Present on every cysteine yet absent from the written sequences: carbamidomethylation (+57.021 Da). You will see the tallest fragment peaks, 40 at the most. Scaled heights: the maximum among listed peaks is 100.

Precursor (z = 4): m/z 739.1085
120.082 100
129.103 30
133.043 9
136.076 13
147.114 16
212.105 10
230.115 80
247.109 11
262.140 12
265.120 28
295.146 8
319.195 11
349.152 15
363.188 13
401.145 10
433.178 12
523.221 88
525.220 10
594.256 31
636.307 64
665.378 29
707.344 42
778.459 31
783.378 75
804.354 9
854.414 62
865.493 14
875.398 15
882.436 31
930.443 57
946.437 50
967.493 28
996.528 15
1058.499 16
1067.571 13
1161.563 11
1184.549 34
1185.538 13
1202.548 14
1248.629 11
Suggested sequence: KHTGAGILSMANSGPNTNGSQFFICTDK
P(correct): 99%
Lower-ranked matches: none in contention
Chemical formula: C125H197N37O42S2 | Theoretical neutral mass: 2952.3858 Da | Matched intensity: 65% | From protein: Peptidyl-prolyl cis-trans isomerase CYP18-4 (CYP18-4, Q42406) | Location: 98-125 | Taxon: Arabidopsis thaliana | Measured neutral mass: 2952.405 Da | Stretches of unproven order: K1-I7, N12-N18, G19-S20
What each peak is:
| m/z | ion |
|---|---|
| 120.08 | immonium F |
| 129.10 | y1-H2O |
| 133.04 | immonium C(cam) |
| 147.11 | y1 |
| 212.11 | int. PN |
| 230.12 | int. TGA |
| 262.14 | y2 |
| 295.15 | int. FF |
| 363.19 | y3 |
| 523.22 | y4 |
| 636.31 | y5 |
| 665.38 | b7 |
| 778.46 | b8 |
| 783.38 | y6 |
| 865.49 | b9 |
| 930.44 | y7 |
| 996.53 | b10 |
| 1058.50 | y8 |
| 1067.57 | b11 |
| 1184.55 | y10-H2O |
| 1185.54 | y10-NH3 |
| 1202.55 | y10 |

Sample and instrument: The biological material was derived from Arabidopsis thaliana. Experimental condition: strain: Col-0; genotype: wild type; material: seedlings (cotyledons); treatment: lincomycin; time: 6 days after sowing; extract: soluble protein fraction. The peptides result from digestion with trypsin. The instrument in this experiment was Q Exactive.